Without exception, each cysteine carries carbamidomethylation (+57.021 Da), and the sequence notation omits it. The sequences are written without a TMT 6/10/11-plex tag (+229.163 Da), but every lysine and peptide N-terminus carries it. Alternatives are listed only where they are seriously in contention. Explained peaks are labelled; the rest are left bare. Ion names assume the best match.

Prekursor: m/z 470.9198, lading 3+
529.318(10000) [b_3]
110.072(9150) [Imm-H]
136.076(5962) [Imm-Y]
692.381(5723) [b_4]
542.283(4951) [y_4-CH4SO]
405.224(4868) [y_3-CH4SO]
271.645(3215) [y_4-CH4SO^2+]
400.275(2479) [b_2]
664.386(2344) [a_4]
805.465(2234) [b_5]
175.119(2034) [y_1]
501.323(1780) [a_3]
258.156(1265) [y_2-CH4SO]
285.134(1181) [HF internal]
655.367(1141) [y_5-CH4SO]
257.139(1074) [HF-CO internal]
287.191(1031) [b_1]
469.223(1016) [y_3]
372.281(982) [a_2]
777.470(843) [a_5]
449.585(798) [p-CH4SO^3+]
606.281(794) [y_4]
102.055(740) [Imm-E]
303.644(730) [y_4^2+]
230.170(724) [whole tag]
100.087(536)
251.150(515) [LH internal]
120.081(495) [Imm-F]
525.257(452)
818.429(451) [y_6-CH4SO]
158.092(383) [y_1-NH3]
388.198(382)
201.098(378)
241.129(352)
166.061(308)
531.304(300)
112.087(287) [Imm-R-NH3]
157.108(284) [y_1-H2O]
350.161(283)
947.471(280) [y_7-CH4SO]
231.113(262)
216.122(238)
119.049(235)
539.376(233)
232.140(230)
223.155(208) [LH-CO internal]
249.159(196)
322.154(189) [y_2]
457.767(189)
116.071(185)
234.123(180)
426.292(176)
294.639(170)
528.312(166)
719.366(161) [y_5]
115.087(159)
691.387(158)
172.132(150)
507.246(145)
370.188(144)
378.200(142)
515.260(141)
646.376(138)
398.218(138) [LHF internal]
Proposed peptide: GLEYLHFM[Oxidation]R, confident
Modified residues: oxidation on M8; Formula: C62[13C]4H100N15[15N]O16S; Error: +3.3 ppm; Bonds covered: 8 of 8; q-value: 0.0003; Observed mass: 1409.738 Da; Residues the ladder does not order: none

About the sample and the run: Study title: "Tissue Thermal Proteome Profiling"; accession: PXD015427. Sample origin: Rattus norvegicus. Peptides were generated by digestion with trypsin. The peptide ions were fragmented by HCD; the mass spectrometer was Q Exactive.